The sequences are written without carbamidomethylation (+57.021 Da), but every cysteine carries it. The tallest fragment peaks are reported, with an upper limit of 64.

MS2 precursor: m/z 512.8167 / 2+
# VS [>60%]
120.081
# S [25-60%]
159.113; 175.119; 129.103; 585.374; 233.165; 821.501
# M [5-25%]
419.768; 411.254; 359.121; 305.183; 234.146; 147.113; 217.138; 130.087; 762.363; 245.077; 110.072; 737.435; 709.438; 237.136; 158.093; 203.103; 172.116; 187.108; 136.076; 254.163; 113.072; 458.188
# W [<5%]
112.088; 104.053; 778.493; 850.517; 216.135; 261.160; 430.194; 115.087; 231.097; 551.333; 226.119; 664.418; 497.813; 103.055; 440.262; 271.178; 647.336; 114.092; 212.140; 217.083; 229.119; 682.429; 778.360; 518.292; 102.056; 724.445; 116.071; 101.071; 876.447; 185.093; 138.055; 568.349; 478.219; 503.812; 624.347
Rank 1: SVPRPSIIR - 0.99
Modified residues: none
Formula: C45H81N15O12
Calculated monoisotopic mass: 1023.6189 Da
Precursor mass error: -0.1 ppm
Intensity explained: 38%
Backbone bonds with an ion: 5 of 8
Protein: TOM7 (tom7, V5ILY4)
Location: 39-47
Protein's organism: Neurospora crassa
Residues the ladder does not order: S1-V2, P3-R4, P5-S6
Assignments: {"y1": 175.119, "y5": 585.374, "y7++": 419.768, "b2": 187.108, "b4": 440.262, "b6": 624.347, "b7": 737.435, "b8": 850.517, "y1-NH3": 158.093, "y2-NH3": 271.178, "y5-NH3": 568.349, "y6-NH3": 724.445, "y7-NH3": 821.501, "y7-NH3++": 411.254, "a2": 159.113, "a7": 709.438, "parent-H2O++": 503.812, "int(PRPSI)": 551.333, "int(PRPSII)": 664.418, "immonium R-NH3": 112.088}

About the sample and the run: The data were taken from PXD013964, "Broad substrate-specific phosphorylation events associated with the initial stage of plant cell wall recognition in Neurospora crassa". The material is from Neurospora crassa. Sample details: strain: FGSC 2489; genotype: wild type; medium: Vogel's salts, pre-grown on 2% sucrose; treatment: D-xylose; dose: 2 mM; time: 2 minute. The proteins were cleaved with trypsin. Data acquired on Q Exactive.